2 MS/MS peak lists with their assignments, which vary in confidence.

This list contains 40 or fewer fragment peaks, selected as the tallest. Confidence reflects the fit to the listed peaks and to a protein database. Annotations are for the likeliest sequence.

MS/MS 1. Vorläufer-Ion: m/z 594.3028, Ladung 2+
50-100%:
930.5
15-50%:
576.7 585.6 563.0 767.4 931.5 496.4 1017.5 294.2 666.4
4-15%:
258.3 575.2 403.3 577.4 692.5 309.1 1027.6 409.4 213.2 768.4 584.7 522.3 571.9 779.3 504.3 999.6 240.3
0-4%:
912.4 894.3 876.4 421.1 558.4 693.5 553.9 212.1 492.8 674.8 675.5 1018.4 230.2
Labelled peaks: 230.2 a2 | 240.3 b2-H2O | 258.3 b2 | 294.2 y2 | 403.3 b3-H2O | 409.4 y3 | 496.4 y4 | 504.3 b4-H2O | 522.3 b4 | 575.2 b5-H2O | 577.4 y5-H2O | 585.6 precursor-H2O²⁺ | 666.4 y6 | 692.5 b6 | 693.5 b6 13C | 767.4 y7 | 768.4 y7 13C | 876.4 b8-H2O | 894.3 b8 | 912.4 y8-H2O | 930.5 y8 | 931.5 y8 13C | 999.6 y9-H2O | 1017.5 y9 | 1018.4 y9 13C
Interpretation: (cam)-LSYTAVSDFK (fair)

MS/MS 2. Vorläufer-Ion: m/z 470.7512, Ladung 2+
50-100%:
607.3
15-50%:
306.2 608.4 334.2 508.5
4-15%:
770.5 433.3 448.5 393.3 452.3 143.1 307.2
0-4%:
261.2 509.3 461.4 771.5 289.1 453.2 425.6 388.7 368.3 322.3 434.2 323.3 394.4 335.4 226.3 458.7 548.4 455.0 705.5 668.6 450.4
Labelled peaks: 143.1 a1 | 306.2 a2 | 334.2 b2 | 393.3 y3 | 394.4 y3 13C | 433.3 b3 | 434.2 b3 13C | 508.5 y4 | 509.3 y4 13C | 607.3 y5 | 608.4 y5 13C | 770.5 y6 | 771.5 y6 13C
Interpretation: (cam)-IYVDAFR (good)
Elemental formula: C44H65N11O12
Share of listed intensity explained: 84%
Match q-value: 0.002
Protein's organism: Serendipita vermifera

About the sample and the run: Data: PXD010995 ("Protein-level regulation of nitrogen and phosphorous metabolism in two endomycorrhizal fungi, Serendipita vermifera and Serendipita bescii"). The sample analysed here came from Serendipita vermifera MAFF 305830. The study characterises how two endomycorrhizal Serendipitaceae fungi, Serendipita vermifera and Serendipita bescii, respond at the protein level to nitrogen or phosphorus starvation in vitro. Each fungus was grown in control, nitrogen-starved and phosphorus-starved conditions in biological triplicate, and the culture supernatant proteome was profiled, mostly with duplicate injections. Conditions of this sample: method: 2D LC-MS/MS, LTQ Orbitrap. The digest was prepared with trypsin. MS2 resolution: low (0.5 m/z tolerance).